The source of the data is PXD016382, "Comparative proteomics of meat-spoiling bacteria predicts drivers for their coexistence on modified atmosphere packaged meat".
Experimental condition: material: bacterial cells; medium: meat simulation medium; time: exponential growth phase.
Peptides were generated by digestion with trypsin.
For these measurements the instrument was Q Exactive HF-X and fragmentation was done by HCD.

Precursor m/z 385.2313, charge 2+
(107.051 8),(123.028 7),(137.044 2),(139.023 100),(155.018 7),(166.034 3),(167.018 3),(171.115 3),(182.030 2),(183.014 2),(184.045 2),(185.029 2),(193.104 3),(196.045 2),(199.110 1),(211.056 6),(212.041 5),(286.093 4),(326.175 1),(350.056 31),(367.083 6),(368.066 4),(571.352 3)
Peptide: not identified
Precursor neutral mass: 768.448 Da